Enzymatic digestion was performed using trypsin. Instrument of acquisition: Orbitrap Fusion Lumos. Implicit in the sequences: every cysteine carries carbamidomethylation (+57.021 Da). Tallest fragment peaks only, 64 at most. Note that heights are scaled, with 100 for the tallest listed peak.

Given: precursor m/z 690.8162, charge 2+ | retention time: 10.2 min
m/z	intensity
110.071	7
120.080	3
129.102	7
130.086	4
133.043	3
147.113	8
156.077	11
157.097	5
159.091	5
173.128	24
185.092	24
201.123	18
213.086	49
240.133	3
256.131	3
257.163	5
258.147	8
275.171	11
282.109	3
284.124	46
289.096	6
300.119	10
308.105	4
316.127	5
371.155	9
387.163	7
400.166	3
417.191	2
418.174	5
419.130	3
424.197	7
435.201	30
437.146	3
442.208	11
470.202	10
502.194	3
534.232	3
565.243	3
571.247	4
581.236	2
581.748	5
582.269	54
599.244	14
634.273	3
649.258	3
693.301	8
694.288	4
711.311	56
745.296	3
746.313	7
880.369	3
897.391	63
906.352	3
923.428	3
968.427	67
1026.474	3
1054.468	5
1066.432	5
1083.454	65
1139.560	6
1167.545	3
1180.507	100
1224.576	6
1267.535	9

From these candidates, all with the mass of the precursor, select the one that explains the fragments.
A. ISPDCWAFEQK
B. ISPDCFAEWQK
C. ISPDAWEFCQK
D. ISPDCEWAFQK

Answer: C
In terms of matched b and y ions, the counts are 8 for A, 8 for B, 12 for C and 8 for D.

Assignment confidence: 99%
Matched peaks:
y9: 1180.507
y7: 968.427
y8: 1083.454
y6: 897.391
y5: 711.311
y4: 582.269
internal PD: 213.086
internal PDA: 284.124
y3: 435.201
a2: 173.128
internal SP: 185.092
b2: 201.123
internal PDAWE: 599.244
y2: 275.171
internal SPD: 300.119
internal PDAW: 470.202
internal SPDA: 371.155
y10: 1267.535
y1: 147.113
y5-H2O: 693.301
y2-NH3: 258.147
y1-H2O: 129.102
internal AWE: 387.163
internal PDAWEF: 746.313
internal CQ: 289.096
y3-NH3: 418.174
y8-NH3: 1066.432
internal SP-CO: 157.097
W immonium: 159.091
y9-H2O²⁺: 581.748
internal WE: 316.127
internal FC: 308.105
y5-NH3: 694.288
y1-NH3: 130.086
internal DAWE: 502.194
C(cam) immonium: 133.043
internal EFC: 437.146
y4-NH3: 565.243
y10²⁺: 634.273
internal AWEF: 534.232
F immonium: 120.080
y6-NH3: 880.369
internal SPD-H2O: 282.109
y3-H2O: 417.191